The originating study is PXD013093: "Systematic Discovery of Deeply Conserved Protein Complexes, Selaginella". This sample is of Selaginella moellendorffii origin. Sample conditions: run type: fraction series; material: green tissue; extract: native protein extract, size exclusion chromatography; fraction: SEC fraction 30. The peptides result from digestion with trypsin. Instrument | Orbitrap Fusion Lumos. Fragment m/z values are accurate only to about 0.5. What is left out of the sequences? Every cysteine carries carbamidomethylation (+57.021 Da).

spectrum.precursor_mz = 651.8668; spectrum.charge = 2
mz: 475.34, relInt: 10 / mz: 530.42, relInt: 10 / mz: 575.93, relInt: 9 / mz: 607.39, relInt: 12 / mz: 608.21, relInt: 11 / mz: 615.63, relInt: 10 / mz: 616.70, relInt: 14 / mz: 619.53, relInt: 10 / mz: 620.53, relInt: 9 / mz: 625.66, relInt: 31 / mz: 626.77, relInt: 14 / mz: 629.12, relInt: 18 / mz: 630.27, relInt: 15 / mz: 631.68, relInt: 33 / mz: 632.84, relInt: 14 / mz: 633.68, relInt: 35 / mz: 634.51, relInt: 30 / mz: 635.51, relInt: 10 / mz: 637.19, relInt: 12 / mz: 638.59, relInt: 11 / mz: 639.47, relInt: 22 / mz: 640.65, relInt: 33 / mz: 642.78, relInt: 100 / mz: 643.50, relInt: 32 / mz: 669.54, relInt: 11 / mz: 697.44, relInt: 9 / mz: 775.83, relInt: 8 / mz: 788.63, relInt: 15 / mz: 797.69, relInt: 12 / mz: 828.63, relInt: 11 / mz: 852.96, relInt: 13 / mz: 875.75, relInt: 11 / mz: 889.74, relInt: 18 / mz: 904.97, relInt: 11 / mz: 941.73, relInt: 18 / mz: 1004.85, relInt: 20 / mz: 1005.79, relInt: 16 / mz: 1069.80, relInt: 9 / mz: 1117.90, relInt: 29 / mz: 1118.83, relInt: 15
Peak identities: 475.34: y(4); 788.63: y(7); 889.74: y(8); 1004.85: y(9); 1117.90: y(10); 828.63: b(8); 941.73: b(9); 1069.80: b(10); 642.78: parent-H2O^2+; 1118.83: y(10) isotope
Candidate: GKLDTEALLQSK - 99%
PTMs: none
Formula: C56H99N15O20
Monoisotopic mass: 1301.7191 Da
Error: -0.0 ppm
Backbone bonds with an ion: 7 of 11
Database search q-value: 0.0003
Observed mass: 1301.719 Da
Order not fixed by the main ion series: G1-K2, E6-L8, S11-K12